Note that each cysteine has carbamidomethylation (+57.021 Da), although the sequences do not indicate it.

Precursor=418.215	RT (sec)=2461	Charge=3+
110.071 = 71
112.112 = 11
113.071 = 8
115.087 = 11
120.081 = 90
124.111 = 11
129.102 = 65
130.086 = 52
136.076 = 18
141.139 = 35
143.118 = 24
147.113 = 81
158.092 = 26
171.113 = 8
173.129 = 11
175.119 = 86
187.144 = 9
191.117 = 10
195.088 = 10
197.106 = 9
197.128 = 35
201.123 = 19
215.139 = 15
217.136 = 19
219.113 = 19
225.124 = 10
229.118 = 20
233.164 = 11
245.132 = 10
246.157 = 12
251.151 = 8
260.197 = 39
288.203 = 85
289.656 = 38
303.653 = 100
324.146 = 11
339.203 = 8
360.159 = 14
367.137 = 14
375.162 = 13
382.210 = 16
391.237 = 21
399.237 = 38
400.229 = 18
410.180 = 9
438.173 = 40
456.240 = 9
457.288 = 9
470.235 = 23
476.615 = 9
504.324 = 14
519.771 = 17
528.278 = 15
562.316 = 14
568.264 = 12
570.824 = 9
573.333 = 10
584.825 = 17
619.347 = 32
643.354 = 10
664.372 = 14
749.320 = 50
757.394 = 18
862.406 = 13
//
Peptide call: HGDGAT[Dehydrated]LDIMLK (0.85) or other (0.15)
Theoretical neutral mass: 1251.6282 Da
Share of listed intensity explained: 36%
Cleavages seen: 8 of 11
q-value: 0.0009
Protein match: Puromycin-sensitive aminopeptidase (Npepps, Q11011)
Position in protein: 755-766
Protein's organism: Mus musculus
Neutral mass: 1251.623 Da
Order taken from the database: H1-G2, D3-G4, T6-L7
Peaks accounted for: 147.113 y1, 260.197 y2, 391.237 y3, 504.324 y4, 619.347 y5, 195.088 b2, 367.137 b4, 438.173 b5, 749.320 b8, 375.162 b8++, 862.406 b9, 129.102 y1-H2O, 130.086 y1-NH3, 399.237 y7-H2O++, 410.180 a5, 360.159 int. DIM, 110.071 imm(H)

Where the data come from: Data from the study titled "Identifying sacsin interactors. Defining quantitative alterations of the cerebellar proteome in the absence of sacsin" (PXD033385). Species listed for the study: Homo sapiens and Mus musculus. Experimental condition: strain: C57BL/6; material: cerebellum; genotype: wild type; extract: whole tissue lysate (8 M urea); method: Orbitrap Exploris 480. Proteolytic enzyme: trypsin. Fragmentation technique: HCD.